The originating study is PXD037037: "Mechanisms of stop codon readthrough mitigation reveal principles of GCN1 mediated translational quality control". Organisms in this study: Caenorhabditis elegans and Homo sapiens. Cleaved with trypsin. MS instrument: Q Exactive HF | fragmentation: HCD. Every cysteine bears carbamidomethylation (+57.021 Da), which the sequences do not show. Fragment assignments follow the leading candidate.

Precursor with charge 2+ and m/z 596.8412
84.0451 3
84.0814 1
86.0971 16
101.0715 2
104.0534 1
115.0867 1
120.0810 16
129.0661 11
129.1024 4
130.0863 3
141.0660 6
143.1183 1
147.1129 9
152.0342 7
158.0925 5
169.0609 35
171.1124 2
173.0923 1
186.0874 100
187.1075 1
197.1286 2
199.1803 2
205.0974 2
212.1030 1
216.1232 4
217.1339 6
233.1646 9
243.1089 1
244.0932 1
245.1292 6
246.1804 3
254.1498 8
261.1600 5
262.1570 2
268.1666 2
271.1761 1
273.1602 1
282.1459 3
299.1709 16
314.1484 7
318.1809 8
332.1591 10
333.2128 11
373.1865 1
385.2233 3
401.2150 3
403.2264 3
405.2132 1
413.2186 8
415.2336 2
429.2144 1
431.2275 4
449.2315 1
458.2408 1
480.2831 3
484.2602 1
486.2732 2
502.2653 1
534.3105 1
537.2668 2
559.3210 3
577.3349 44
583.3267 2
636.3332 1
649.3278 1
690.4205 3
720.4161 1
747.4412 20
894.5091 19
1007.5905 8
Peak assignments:
186.09	b2
577.33	y5
169.06	b2-NH3
747.44	y7
894.51	y8
86.10	Imm-L/I
120.08	Imm-F
299.17	b3
333.21	y3
332.16	internal-PFS
233.16	internal-LF-CO
147.11	y1
1007.59	y9
318.18	internal-LFG
314.15	internal-PFS-H2O
217.13	internal-PF-CO
245.13	internal-PF
261.16	internal-LF
158.09	a2
129.10	y1-H2O
431.23	internal-PFSV
246.18	y2
690.42	y6
282.15	b3-NH3
559.32	y5-H2O
84.05	Imm-Q-NH3
480.28	y4
130.09	y1-NH3
101.07	Imm-Q
415.23	internal-FGLP
205.10	internal-FG
171.11	internal-GL
268.17	internal-GLP
84.08	Imm-K-NH3
143.12	internal-GL-CO
429.21	b4-NH3
271.18	a3
187.11	internal-SV
Possible sequences:
- GQLFGLPFSVK: 99%
Mods: none | Explained intensity: 82% | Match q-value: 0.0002 | From protein: Monoglyceride lipase faah-4 (faah-4, Q9U217) | Protein's organism: Caenorhabditis elegans